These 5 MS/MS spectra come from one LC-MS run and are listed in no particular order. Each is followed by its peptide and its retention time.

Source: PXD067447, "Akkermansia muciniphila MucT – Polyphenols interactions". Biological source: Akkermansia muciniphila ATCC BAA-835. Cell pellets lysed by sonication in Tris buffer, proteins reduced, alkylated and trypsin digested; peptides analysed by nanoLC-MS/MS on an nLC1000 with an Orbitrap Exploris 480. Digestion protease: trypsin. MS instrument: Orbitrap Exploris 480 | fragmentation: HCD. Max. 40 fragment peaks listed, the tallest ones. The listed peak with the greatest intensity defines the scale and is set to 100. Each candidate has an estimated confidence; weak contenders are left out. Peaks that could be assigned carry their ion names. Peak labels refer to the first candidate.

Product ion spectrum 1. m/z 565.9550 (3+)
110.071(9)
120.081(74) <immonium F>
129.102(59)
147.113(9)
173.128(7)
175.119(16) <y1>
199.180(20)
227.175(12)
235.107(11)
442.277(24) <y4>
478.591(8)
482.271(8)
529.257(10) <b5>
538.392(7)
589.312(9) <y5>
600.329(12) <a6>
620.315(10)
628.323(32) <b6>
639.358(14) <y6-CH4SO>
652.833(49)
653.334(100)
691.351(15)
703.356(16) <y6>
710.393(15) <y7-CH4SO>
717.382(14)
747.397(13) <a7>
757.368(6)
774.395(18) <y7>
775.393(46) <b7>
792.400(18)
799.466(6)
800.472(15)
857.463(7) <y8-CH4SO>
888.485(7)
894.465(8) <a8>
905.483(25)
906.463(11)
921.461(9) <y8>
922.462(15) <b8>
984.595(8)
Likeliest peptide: GSRPMVFFANM[+15.9949]GPLR [99%]
RT (min): 30.1

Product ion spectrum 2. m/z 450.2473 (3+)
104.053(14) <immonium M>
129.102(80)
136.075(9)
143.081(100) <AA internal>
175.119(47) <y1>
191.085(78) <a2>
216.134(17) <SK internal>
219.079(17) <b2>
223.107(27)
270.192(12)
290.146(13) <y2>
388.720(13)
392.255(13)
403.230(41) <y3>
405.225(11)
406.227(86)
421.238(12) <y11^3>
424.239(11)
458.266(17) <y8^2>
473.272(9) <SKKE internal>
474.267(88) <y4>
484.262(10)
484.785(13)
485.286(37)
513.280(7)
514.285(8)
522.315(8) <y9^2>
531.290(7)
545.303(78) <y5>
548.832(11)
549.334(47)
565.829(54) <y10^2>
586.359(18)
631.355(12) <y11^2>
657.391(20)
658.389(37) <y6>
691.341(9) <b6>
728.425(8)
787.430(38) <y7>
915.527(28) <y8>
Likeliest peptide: SMSKKELAALDR [99%]
RT (min): 13.5

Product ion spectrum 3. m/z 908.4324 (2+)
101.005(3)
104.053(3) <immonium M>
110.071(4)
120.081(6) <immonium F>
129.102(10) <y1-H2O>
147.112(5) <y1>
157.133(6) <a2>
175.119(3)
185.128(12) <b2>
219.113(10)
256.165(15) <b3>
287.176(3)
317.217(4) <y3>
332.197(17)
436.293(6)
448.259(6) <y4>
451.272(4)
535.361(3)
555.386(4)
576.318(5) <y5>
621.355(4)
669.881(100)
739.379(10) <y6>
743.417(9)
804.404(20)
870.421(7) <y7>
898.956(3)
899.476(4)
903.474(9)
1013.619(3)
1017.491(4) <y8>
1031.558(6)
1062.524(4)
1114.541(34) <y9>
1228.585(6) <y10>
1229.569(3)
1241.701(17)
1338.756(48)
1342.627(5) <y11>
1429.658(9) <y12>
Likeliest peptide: ALAMSNNPFMYQMGLK [99%]
Likely interfering peptide: FALFPPLKVPAGMSVSR/2 at m/z 909.01, with y1 175.119, b2 219.113, b3 332.197, y8 804.404, y9 903.474, b9 1013.619, y12 1241.701, y13 1338.756
RT (min): 39.9

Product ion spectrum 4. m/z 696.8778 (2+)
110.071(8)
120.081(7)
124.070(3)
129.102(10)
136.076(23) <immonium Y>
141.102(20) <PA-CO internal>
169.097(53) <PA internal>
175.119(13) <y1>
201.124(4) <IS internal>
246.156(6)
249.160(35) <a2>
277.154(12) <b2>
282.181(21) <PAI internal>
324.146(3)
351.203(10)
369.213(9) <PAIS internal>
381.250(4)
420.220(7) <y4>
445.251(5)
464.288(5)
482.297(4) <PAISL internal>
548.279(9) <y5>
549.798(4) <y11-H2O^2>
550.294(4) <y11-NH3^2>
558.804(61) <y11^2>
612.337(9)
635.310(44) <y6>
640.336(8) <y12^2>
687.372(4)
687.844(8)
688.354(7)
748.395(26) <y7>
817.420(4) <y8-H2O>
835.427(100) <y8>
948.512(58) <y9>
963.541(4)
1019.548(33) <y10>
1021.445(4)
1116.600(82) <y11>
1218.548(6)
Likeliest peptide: IYPAISLSQSGTR [99%]
RT (min): 26.6

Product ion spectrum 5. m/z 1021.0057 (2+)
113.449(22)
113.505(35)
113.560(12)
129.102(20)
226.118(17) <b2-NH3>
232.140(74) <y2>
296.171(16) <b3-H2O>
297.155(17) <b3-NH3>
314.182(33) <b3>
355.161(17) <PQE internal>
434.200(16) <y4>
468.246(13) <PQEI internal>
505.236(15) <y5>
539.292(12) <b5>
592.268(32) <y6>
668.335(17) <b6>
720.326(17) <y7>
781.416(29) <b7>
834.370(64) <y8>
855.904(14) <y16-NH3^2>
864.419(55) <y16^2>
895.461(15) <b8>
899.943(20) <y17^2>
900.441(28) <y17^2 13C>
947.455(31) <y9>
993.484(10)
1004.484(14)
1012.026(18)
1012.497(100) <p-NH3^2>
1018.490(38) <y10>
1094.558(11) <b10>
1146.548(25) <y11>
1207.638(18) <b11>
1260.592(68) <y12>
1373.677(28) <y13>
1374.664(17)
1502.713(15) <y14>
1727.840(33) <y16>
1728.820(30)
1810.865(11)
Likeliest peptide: KNAPQEINQAINQSASDGR [99%]
RT (min): 18.7